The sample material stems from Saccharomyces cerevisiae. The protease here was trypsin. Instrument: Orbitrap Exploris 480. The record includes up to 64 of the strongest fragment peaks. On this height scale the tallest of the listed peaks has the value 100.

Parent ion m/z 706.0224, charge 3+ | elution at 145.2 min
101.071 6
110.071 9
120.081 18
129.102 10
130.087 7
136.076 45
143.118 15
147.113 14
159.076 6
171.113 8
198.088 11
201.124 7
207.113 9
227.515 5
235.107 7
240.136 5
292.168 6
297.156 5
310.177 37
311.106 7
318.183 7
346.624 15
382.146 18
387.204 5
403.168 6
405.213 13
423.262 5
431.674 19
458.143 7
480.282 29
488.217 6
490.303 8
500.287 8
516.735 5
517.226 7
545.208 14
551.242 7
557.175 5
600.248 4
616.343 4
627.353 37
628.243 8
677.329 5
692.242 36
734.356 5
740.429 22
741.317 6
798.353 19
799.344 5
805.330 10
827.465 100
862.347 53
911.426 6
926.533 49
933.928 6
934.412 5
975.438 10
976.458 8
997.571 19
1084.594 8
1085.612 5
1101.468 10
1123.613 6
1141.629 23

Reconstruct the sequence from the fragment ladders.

The precursor at m/z 706.0224 with charge 3+ has a neutral mass of 2115.045 Da.

Series: y; read from: C-terminus; start: water plus a proton (19.018):
y1 147.113: +128.095 = K
y2 310.177: +163.064 = Y
y3 423.262: +113.085 = L/I
y4 480.282: +57.020 = G
y5 627.353: +147.071 = F
y6 740.429: +113.076 = L/I
y7 827.465: +87.036 = S
y8 926.533: +99.068 = V
y9 997.571: +71.038 = A
y10 1084.594: +87.023 = S
y11 1141.629: +57.035 = G
Difference between MH+ and the last y ion: 974.42 = residues not identified by this step

b ladder as read from the N-terminus, with a proton (1.007) as the base:
b2 235.107: +234.100 = a gap that may be A + Y, or F + S, or H + P (this step gives no order)
b3 382.146: +147.039 = M(+15.99)
b4 545.208: +163.062 = Y
b5 692.242: +147.034 = M(+15.99)
b6 805.330: +113.088 = L/I
b7 862.347: +57.017 = G
b8 975.438: +113.091 = L/I

Sequence with mass gaps: <gap 234.100>M[+15.9949]YM[+15.9949]LGLGSAVSLFGLYK. L is written for L/I.

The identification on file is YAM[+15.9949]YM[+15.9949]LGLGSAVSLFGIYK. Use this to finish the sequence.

234.100 Da is YA, whose residues add up to 234.100.
Its calculated mass is 2115.042 Da, and the precursor gives 2115.045.

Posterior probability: 99%
Fragment assignments: 120.081: imm F; 129.102: y1-H2O; 130.087: y1-NH3; 136.076: imm Y; 143.118: int LG-CO; 147.113: y1; 159.076: int SA; 171.113: int LG; 201.124: int SL; 207.113: a2; 235.107: b2; 292.168: y2-H2O; 310.177: y2; 311.106: int M[+15.9949]Y; 318.183: int LFG; 382.146: b3; 405.213: int SLFG; 423.262: y3; 458.143: int M[+15.9949]YM[+15.9949]; 480.282: y4; 545.208: b4; 627.353: y5; 628.243: b5-CH4SO; 692.242: b5; 740.429: y6; 798.353: b7-CH4SO; 805.330: b6; 827.465: y7; 862.347: b7; 926.533: y8; 975.438: b8; 997.571: y9; 1084.594: y10; 1101.468: b10-H2O; 1123.613: y11-H2O; 1141.629: y11